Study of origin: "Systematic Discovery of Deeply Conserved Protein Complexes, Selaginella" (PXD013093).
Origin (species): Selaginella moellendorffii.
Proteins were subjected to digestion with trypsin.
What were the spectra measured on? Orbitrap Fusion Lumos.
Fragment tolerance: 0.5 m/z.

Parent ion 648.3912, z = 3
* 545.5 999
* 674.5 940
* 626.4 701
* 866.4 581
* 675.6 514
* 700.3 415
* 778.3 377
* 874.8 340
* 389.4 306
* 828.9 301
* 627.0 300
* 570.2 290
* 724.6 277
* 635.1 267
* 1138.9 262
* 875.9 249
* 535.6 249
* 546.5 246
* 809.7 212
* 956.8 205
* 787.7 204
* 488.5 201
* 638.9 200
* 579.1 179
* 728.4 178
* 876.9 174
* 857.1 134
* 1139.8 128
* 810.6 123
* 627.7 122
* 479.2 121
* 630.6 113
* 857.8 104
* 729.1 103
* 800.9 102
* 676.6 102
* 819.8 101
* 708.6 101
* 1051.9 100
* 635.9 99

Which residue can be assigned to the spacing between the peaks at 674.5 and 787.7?
The interval measures 113.2 and matches leucine or isoleucine (L/I), residue mass 113.1.

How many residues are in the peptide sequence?
Peptide length = 18 residues.

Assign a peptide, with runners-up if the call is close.
VLITTFPALLSIEGVTLR - 0.99

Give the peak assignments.
y5 (545.5), y6 (674.5), y16^2+ (866.4), b13^2+ (700.3), b15^2+ (778.3), y8 (874.8), y3 (389.4), b16^2+ (828.9), b11-18^2+ (570.2), y12^2+ (635.1), b11-18 (1138.9), b10^2+ (535.6), y5 isotope (546.5), y15^2+ (809.7), b9 (956.8), y7 (787.7), y4 (488.5), b11^2+ (579.1), b14^2+ (728.4), b11-18 isotope (1139.8), b9^2+ (479.2), b16-18^2+ (819.8), y13^2+ (708.6)

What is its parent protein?
Plastid lipid-associated protein/fibrillin conserved domain-containing protein (SELMODRAFT_67905, D8R488), residues 87 to 104; it is shared, with other genes numbering 1.

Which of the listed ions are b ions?
b9, b10, b11, b13, b14, b15 and b16.

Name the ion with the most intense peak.
The signal at m/z 545.5 corresponds to y5, namely the last 5 residues (GVTLR), charge 1+.